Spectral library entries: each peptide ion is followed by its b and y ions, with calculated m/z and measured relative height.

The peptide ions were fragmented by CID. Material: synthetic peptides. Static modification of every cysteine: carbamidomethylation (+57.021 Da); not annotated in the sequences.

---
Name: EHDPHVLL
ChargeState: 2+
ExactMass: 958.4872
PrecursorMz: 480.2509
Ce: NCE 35
ions:
- [828.400, 300, "b7"]
- [715.316, 2600, "b6"]
- [693.393, 1800, "y6"]
- [616.247, 900, "b5"]
- [578.366, 8300, "y5"]
- [415.730, 1200, "y7++"]
- [414.704, 9999, "b7++"]
- [382.136, 5698, "b3"]
- [358.162, 3300, "b6++"]
- [347.200, 200, "y6++"]
- [344.254, 1000, "y3"]
- [308.627, 300, "b5++"]
- [267.109, 1800, "b2"]
- [245.186, 2900, "y2"]

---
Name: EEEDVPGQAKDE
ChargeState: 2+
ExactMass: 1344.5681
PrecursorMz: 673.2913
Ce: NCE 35
ions:
- [1087.490, 400, "y10"]
- [1083.495, 200, "b10"]
- [958.448, 300, "y9"]
- [955.400, 300, "b9"]
- [884.363, 300, "b8"]
- [843.421, 400, "y8"]
- [744.352, 9999, "y7"]
- [647.299, 500, "y6"]
- [608.770, 700, "y11++"]
- [602.230, 2300, "b5"]
- [599.765, 800, "b11++"]
- [590.278, 200, "y5"]
- [544.249, 200, "y10++"]
- [542.251, 300, "b10++"]
- [503.162, 200, "b4"]
- [462.219, 1000, "y4"]
- [391.182, 400, "y3"]
- [388.135, 200, "b3"]
- [263.087, 200, "y2"]
- [259.092, 200, "b2"]

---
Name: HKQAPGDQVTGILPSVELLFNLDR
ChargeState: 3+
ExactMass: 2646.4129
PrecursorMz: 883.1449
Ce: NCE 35
ions:
- [1686.943, 100, "y15"]
- [1585.895, 100, "y14"]
- [1528.873, 100, "y13"]
- [1415.789, 1100, "y12"]
- [1345.722, 1300, "b13"]
- [1302.705, 8700, "y11"]
- [1237.158, 300, "b23++"]
- [1232.638, 700, "b12"]
- [1205.652, 400, "y10"]
- [1191.637, 100, "y22++"]
- [1179.644, 500, "b22++"]
- [1127.608, 200, "y21++"]
- [1123.102, 500, "b21++"]
- [1119.554, 400, "b11"]
- [1118.620, 500, "y9"]
- [1092.089, 500, "y20++"]
- [1066.081, 1300, "b20++"]
- [1062.533, 200, "b10"]
- [1019.552, 1300, "y8"]
- [992.547, 2500, "b19++"]
- [961.485, 500, "b9"]
- [957.538, 200, "y17++"]
- [936.005, 1600, "b18++"]
- [890.509, 500, "y7"]
- [862.417, 300, "b8"]
- [843.975, 300, "y15++"]
- [814.941, 1500, "b16++"]
- [793.451, 200, "y14++"]
- [777.425, 1000, "y6"]
- [765.407, 500, "b15++"]
- [734.358, 500, "b7"]
- [721.891, 400, "b14++"]
- [708.398, 1300, "y12++"]
- [673.365, 9999, "b13++"]
- [664.341, 4299, "y5"]
- [651.856, 1700, "y11++"]
- [616.823, 3300, "b12++"]
- [603.330, 700, "y10++"]
- [562.310, 100, "b5"]
- [560.281, 500, "b11++"]
- [531.770, 200, "b10++"]
- [517.273, 800, "y4"]
- [481.246, 200, "b9++"]
- [465.257, 300, "b4"]
- [403.230, 100, "y3"]

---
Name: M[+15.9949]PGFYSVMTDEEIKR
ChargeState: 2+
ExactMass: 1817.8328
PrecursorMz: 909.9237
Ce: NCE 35
ions:
- [1644.728, 1562, "b14"]
- [1574.752, 1250, "y13"]
- [1517.730, 2812, "y12"]
- [1403.549, 2187, "b12"]
- [1370.662, 4687, "y11"]
- [1274.507, 937, "b11"]
- [1207.599, 5624, "y10"]
- [1145.464, 2187, "b10"]
- [1120.567, 3437, "y9"]
- [1030.437, 625, "b9"]
- [1021.498, 6562, "y8"]
- [929.390, 625, "b8"]
- [890.458, 5624, "y7"]
- [836.406, 2812, "y14++"]
- [822.868, 625, "b14++"]
- [798.349, 1875, "b7"]
- [789.410, 3125, "y6"]
- [787.880, 9999, "y13++"]
- [759.369, 2500, "y12++"]
- [699.281, 1562, "b6"]
- [685.835, 937, "y11++"]
- [674.383, 5624, "y5"]
- [612.249, 1875, "b5"]
- [604.303, 937, "y10++"]
- [560.787, 625, "y9++"]
- [545.341, 1250, "y4"]
- [511.253, 937, "y8++"]
- [449.185, 1875, "b4"]
- [445.733, 312, "y7++"]
- [416.298, 1250, "y3"]
- [303.214, 625, "y2"]
- [302.117, 312, "b3"]

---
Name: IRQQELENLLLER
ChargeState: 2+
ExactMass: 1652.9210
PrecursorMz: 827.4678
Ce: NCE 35
ions:
- [1479.817, 7797, "b12"]
- [1384.743, 4599, "y11"]
- [1350.774, 2800, "b11"]
- [1256.684, 2900, "y10"]
- [1237.690, 5297, "b10"]
- [1128.626, 3798, "y9"]
- [1124.606, 4099, "b9"]
- [1011.522, 3601, "b8"]
- [999.583, 9999, "y8"]
- [897.479, 7001, "b7"]
- [886.499, 4499, "y7"]
- [770.926, 2199, "y12++"]
- [768.436, 2300, "b6"]
- [757.457, 9501, "y6"]
- [740.412, 2099, "b12++"]
- [692.875, 300, "y11++"]
- [675.891, 800, "b11++"]
- [655.352, 5400, "b5"]
- [643.414, 1899, "y5"]
- [628.846, 600, "y10++"]
- [619.349, 700, "b10++"]
- [564.817, 100, "y9++"]
- [562.807, 2800, "b9++"]
- [530.330, 2199, "y4"]
- [526.310, 1100, "b4"]
- [506.265, 1300, "b8++"]
- [449.243, 300, "b7++"]
- [417.246, 1700, "y3"]
- [398.251, 700, "b3"]
- [384.722, 100, "b6++"]
- [379.232, 100, "y6++"]
- [304.162, 700, "y2"]
- [270.192, 1500, "b2"]

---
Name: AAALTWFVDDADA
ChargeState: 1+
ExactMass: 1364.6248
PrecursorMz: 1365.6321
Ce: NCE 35
ions:
- [1294.595, 200, "y12"]
- [1276.584, 9999, "b12"]
- [1223.558, 300, "y11"]
- [1161.557, 6401, "b11"]
- [1152.521, 900, "y10"]
- [1090.520, 3999, "b10"]
- [1039.437, 700, "y9"]
- [975.493, 1899, "b9"]
- [938.389, 1999, "y8"]
- [860.466, 3601, "b8"]
- [761.398, 1899, "b7"]
- [752.310, 1200, "y7"]
- [614.330, 1000, "b6"]
- [605.241, 200, "y6"]
- [506.173, 200, "y5"]

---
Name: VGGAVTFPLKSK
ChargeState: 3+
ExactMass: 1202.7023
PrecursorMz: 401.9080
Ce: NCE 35
ions:
- [572.377, 900, "y5"]
- [552.824, 9999, "y11++"]
- [524.313, 4899, "y10++"]
- [495.803, 100, "y9++"]
- [485.272, 100, "b6"]
- [460.284, 700, "y8++"]
- [410.750, 200, "y7++"]
- [384.224, 200, "b5"]
- [360.226, 200, "y6++"]
- [286.692, 900, "y5++"]
- [285.156, 200, "b4"]
- [157.097, 300, "b2"]

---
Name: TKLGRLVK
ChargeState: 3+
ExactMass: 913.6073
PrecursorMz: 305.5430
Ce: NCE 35
ions:
- [407.287, 2199, "y7++"]
- [400.255, 200, "b4"]
- [384.758, 1300, "b7++"]
- [343.234, 9999, "b3"]
- [335.224, 200, "b6++"]
- [286.698, 1400, "y5++"]
- [278.682, 200, "b5++"]
- [230.150, 800, "b2"]
- [147.113, 500, "y1"]

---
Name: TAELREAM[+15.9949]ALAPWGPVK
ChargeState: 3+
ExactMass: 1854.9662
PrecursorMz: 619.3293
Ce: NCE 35
ions:
- [1173.593, 600, "b11"]
- [1102.556, 300, "b10"]
- [989.472, 1000, "b9"]
- [938.546, 500, "y9"]
- [918.435, 200, "b8"]
- [877.967, 100, "y16++"]
- [867.509, 600, "y8"]
- [855.438, 500, "b16++"]
- [842.448, 3798, "y15++"]
- [777.927, 900, "y14++"]
- [771.400, 300, "b7"]
- [757.377, 300, "b14++"]
- [754.425, 5200, "y7"]
- [728.866, 200, "b13++"]
- [721.385, 500, "y13++"]
- [683.388, 9999, "y6"]
- [587.300, 9198, "b11++"]
- [586.335, 400, "y5"]
- [578.813, 2300, "y11++"]
- [571.320, 200, "b5"]
- [551.782, 2700, "b10++"]
- [543.294, 1000, "y10++"]
- [495.240, 4799, "b9++"]
- [459.721, 600, "b8++"]
- [415.219, 200, "b4"]
- [400.255, 400, "y4"]
- [377.716, 700, "y7++"]
- [343.234, 200, "y3"]
- [342.197, 1899, "y6++"]
- [302.135, 100, "b3"]

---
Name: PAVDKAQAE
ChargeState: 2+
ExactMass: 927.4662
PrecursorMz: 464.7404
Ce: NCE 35
ions:
- [831.421, 2571, "y8"]
- [781.420, 1857, "b8"]
- [760.384, 9999, "y7"]
- [710.383, 2715, "b7"]
- [661.315, 5429, "y6"]
- [582.325, 571, "b6"]
- [546.288, 1428, "y5"]
- [511.287, 1000, "b5"]
- [418.193, 571, "y4"]
- [391.214, 4284, "b8++"]
- [383.193, 5288, "b4"]
- [380.695, 286, "y7++"]
- [355.695, 571, "b7++"]
- [347.156, 714, "y3"]
- [291.666, 143, "b6++"]
- [273.648, 286, "y5++"]
- [268.166, 2856, "b3"]
- [219.098, 2142, "y2"]
- [169.097, 4143, "b2"]
- [148.060, 1000, "y1"]